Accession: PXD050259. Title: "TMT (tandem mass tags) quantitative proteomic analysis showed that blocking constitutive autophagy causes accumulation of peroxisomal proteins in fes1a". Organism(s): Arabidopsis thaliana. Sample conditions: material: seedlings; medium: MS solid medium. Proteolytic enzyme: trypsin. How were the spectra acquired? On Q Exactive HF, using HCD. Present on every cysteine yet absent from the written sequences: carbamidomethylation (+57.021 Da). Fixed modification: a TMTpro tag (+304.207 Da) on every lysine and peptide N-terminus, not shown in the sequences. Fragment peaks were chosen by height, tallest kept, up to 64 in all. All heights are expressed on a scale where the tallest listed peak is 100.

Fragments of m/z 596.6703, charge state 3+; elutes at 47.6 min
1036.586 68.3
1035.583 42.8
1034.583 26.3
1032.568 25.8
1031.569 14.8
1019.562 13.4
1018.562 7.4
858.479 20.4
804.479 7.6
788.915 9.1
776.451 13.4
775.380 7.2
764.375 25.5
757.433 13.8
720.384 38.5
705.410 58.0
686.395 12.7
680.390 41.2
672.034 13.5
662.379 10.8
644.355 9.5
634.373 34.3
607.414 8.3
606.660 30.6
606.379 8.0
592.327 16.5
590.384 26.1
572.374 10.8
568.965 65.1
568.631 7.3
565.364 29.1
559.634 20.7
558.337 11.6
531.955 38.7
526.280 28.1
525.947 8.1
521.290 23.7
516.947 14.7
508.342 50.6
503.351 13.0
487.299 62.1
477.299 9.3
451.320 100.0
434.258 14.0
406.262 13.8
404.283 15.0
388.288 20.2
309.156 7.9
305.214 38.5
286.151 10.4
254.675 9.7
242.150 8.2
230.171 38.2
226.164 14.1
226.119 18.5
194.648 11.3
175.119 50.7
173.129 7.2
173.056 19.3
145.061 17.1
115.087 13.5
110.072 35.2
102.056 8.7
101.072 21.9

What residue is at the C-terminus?
Arginine (R).

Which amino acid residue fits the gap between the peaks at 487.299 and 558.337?
It works out to 71.038, which fits alanine (A) (residue mass 71.037).

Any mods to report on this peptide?
No modifications to list.

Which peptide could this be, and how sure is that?
ESLAPQTAQAALQR
ID confidence: 0.99

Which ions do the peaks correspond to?
ion	m/z
y4	487.299
b4	705.410
y1	175.119
tag ion	305.214
b3	634.373
b2	521.290
imm Q	101.072
y8	858.479
b7	1031.569
b1	434.258
a1	406.262
y7	757.433
y6	686.395
y5	558.337
y2-17	286.151
imm E	102.056
a3	606.379